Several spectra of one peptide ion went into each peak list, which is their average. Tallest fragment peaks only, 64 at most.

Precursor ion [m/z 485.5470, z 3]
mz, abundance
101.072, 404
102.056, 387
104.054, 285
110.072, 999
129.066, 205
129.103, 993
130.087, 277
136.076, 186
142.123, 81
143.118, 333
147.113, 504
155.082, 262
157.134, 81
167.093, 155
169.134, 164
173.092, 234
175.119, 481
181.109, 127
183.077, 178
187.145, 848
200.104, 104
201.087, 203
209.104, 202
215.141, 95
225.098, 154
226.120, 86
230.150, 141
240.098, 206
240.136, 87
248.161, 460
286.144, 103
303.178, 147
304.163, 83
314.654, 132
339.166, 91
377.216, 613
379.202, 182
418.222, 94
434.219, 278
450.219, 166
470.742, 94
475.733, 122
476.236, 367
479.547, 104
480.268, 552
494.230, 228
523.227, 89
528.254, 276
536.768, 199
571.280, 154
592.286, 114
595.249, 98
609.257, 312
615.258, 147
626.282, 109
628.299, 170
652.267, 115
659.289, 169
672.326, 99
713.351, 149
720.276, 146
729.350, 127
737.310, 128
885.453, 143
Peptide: HAQEEMTH[Carbamidomethyl]MQR
P(correct): 0.55
Lower-ranked matches: HAQEEM[Carbamidomethyl]THMQR 0.25; HAQE[Carbamidomethyl]EMTHMQR 0.10
Same sequence; the site is what is uncertain.
What each peak is for the leading candidate:
110.072 immonium H
175.119 y1
101.072 immonium Q
102.056 immonium E
104.054 immonium M
434.219 y3
209.104 b2
628.299 y4
659.289 y10²⁺
303.178 y2
615.258 y9-NH3²⁺
314.654 y4²⁺
181.109 a2
729.350 y5
479.547 p-H2O³⁺
595.249 b5

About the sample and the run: The sample originates from Escherichia coli. Note that fragmentation was by HCD.